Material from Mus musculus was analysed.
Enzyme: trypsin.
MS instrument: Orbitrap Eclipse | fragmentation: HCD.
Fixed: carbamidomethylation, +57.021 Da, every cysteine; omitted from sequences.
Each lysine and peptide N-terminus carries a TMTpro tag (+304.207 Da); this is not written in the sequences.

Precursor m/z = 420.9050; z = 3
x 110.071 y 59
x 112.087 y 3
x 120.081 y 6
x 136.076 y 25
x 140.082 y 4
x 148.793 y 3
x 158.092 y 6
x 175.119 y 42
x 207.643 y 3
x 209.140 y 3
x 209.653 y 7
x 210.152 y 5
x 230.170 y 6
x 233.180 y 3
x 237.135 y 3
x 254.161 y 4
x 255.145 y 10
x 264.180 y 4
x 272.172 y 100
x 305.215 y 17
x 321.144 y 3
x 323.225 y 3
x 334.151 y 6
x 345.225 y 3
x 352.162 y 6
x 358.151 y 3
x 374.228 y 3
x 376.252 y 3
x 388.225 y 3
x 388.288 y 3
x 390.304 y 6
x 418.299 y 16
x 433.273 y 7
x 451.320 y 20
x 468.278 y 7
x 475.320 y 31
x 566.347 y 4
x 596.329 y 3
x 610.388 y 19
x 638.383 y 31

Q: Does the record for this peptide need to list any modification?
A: No modifications to list.

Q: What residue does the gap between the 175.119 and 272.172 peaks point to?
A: The residue mass of proline (P) is 97.053, which matches the gap of 97.053.

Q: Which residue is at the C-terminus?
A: It is arginine (R).

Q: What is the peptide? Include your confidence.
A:
1. LGYHVDPR, 99%

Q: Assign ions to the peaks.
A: {"175.119": "y1", "272.172": "y2", "418.299": "b1", "475.320": "b2", "638.383": "b3", "388.225": "b4^2", "158.092": "y1-NH3", "254.161": "y2-H2O", "255.145": "y2-NH3", "390.304": "a1", "610.388": "a3", "209.140": "internal HV-CO", "237.135": "internal HV", "352.162": "internal HVD", "358.151": "internal GYH", "110.071": "imm(H)", "112.087": "imm(R-NH3)", "136.076": "imm(Y)", "305.215": "intact tag"}

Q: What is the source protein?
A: Large ribosomal subunit protein mL64 (Gadd45gip1, Q9CR59), residues 164 to 171.

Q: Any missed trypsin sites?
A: No.

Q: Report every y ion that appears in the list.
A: y1 and y2.